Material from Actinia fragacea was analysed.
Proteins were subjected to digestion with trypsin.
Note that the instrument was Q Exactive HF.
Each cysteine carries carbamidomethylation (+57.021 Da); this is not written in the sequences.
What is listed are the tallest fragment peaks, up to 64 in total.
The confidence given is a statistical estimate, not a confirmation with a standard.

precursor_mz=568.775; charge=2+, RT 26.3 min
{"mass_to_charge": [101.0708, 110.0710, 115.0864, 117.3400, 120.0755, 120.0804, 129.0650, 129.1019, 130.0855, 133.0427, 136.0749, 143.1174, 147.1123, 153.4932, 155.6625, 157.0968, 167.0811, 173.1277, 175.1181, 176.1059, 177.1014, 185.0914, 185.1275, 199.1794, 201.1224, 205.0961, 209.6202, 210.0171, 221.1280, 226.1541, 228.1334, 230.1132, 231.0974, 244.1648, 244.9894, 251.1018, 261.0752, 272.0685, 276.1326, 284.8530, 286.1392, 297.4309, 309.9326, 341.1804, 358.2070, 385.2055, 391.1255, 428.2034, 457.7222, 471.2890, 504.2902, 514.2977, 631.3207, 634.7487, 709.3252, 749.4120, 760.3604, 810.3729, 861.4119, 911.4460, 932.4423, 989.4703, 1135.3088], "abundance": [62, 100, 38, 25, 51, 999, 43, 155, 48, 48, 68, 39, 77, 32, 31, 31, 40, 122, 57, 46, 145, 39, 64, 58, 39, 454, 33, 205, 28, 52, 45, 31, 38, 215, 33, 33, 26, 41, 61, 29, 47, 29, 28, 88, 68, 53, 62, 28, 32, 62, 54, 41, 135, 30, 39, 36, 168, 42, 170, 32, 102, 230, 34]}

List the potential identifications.
FGATECLNPK (near certain, 99%)

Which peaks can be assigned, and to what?
y1	147.1123
y2	244.1648
y3	358.2070
y4	471.2890
y5	631.3207
y6	760.3604
y7	861.4119
y8	932.4423
y9	989.4703
b2	205.0961
b3	276.1326
y1-H2O	129.1019
y1-NH3	130.0855
y2-H2O	226.1541
y3-NH3	341.1804
y8-H2O++	457.7222
a2	177.1014
internal-GA-CO	101.0708
internal-GA	129.0650
internal-LN	228.1334
internal-GAT	230.1132
internal-TE	231.0974
internal-TEC	391.1255
imm. F	120.0804
imm. C(cam)	133.0427

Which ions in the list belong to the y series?
y1, y2, y3, y4, y5, y6, y7, y8 and y9.

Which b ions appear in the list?
b2 and b3.